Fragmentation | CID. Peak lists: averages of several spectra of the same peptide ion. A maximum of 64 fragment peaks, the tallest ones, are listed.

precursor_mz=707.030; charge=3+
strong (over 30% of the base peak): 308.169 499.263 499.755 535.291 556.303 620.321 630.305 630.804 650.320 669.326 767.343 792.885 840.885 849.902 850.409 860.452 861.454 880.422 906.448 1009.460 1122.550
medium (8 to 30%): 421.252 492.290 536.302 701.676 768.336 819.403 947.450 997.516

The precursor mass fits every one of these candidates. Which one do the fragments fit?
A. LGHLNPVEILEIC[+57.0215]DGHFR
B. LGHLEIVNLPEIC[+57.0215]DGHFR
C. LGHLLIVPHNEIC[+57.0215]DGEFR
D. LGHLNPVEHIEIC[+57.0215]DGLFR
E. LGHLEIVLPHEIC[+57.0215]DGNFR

Candidate D: LGHLNPVEHIEIC[+57.0215]DGLFR.

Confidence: 99%
Ions assigned: 308.169 -> b3 | 421.252 -> b4 | 492.290 -> y4 | 499.263 -> b9²⁺ | 535.291 -> b5 | 536.302 -> b5 iso1 | 620.321 -> b11²⁺ | 630.305 -> y10²⁺ | 630.804 -> y10²⁺ iso1 | 650.320 -> y16³⁺ | 669.326 -> y17³⁺ | 767.343 -> y6 | 768.336 -> y6 iso1 | 792.885 -> y13²⁺ | 849.902 -> y14²⁺ | 850.409 -> y14²⁺ iso1 | 860.452 -> b8 | 880.422 -> y7 | 906.448 -> y15²⁺ | 997.516 -> b9 | 1009.460 -> y8 | 1122.550 -> y9